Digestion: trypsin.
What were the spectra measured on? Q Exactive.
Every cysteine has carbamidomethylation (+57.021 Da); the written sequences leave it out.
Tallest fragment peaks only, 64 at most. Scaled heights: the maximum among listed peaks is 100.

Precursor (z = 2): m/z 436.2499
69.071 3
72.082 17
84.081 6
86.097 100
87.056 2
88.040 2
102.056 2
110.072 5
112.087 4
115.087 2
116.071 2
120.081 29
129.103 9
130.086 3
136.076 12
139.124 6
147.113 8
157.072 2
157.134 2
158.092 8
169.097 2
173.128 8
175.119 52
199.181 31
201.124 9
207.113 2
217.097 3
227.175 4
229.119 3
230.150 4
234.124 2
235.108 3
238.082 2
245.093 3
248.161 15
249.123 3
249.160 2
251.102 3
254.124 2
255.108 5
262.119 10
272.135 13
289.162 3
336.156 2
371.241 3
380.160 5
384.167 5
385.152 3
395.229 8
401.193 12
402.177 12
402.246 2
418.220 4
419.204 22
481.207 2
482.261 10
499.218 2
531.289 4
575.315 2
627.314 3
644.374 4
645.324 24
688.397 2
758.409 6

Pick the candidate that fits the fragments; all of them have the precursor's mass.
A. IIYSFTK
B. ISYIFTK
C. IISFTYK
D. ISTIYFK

Option A, IIYSFTK. Totals of matched b and y ions: 7 for A, 5 for B, 4 for C and 3 for D.

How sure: 0.99
Labelled peaks: 86.097 (immonium L/I); 199.181 (a2); 120.081 (immonium F); 645.324 (y5); 248.161 (y2); 136.076 (immonium Y); 482.261 (y4); 129.103 (y1-18); 147.113 (y1); 395.229 (y3); 84.081 (immonium K-17); 758.409 (y6); 227.175 (b2); 230.150 (y2-18); 627.314 (y5-18); 251.102 (int. YS); 217.097 (int. SF-18); 249.123 (int. FT); 130.086 (y1-17); 235.108 (int. SF); 336.156 (int. SFT); 207.113 (int. SF-28); 499.218 (int. YSFT)